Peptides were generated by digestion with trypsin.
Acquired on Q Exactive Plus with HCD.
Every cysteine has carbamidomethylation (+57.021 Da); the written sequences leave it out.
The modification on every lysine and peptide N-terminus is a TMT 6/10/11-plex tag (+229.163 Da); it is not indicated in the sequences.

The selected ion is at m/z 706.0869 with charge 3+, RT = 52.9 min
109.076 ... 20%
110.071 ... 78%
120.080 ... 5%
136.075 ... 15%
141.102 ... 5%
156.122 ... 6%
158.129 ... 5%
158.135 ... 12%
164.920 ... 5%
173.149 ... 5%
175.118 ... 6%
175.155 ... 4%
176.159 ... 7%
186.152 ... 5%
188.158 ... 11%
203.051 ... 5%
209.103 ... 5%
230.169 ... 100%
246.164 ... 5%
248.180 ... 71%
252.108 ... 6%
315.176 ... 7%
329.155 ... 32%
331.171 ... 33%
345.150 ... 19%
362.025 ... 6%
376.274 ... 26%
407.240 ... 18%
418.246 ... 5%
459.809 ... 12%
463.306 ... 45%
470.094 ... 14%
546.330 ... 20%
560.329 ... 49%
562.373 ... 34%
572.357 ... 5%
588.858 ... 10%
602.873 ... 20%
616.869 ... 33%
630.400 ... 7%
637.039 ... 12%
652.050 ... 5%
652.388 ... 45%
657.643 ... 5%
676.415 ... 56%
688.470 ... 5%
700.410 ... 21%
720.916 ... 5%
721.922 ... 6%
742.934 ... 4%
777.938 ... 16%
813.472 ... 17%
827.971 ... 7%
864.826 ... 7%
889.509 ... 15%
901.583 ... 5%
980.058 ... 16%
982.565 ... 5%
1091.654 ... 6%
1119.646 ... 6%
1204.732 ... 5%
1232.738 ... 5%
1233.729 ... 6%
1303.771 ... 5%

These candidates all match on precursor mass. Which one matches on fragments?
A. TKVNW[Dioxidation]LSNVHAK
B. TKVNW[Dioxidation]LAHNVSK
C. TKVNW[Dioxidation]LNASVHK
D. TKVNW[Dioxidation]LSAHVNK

B, that is, TKVNW[Dioxidation]LAHNVSK. Count of matched b and y ions: 7 for A, 16 for B, 7 for C and 7 for D.

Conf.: very likely, 90%
Assigned peaks: 230.17 intact tag; 110.07 imm. H; 676.42 y4; 560.33 b5^2; 652.39 b7^2; 463.31 y2; 562.37 y3; 616.87 b6^2; 376.27 y1; 700.41 precursor-17^3; 407.24 y5^2; 813.47 y5; 777.94 b9^2; 252.11 internal-HN; 1119.65 b5; 1091.65 a5; 1303.77 b7; 901.58 b4; 209.10 internal-AH; 720.92 b8^2; 688.47 b2; 1204.73 a6; 1232.74 b6